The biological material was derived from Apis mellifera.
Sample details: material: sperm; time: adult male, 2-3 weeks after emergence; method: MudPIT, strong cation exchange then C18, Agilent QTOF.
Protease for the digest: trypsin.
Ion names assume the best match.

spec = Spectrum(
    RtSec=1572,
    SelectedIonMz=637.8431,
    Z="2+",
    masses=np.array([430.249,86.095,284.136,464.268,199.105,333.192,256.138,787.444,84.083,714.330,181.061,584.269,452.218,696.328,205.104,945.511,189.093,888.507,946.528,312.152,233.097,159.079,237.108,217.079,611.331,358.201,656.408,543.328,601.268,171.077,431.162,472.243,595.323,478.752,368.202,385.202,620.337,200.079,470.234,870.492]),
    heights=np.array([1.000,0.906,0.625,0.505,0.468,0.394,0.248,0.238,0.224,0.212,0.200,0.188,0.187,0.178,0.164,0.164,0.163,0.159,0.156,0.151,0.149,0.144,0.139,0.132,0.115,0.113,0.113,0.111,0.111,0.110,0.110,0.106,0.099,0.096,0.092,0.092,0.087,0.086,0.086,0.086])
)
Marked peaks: y2 333.192, y3 430.249, y4 543.328, y5 656.408, y6 787.444, y7 888.507, y8 945.511, b2 217.079, y7-H2O 870.492, y8-H2O^2+ 464.268, b3-H2O 312.152, b5-H2O 470.234, b6-H2O 601.268, b7-H2O 714.330, a2 189.093, int GT 159.079, int TM-CO 205.104, int TM 233.097, int PW 284.136, K-NH3 immonium 84.083, L/I immonium 86.095, y8 iso1 946.528
Candidate peptides:
  ESLGTMLLPWK (0.99)
PTMs: none | Chemical formula: C59H95N13O16S | Calculated monoisotopic mass: 1273.6740 Da | Error: -1.9 ppm | Bonds covered: 8 of 10 | Protein match: Uncharacterized protein LOC107964304 (107964304, A0A7M7M462)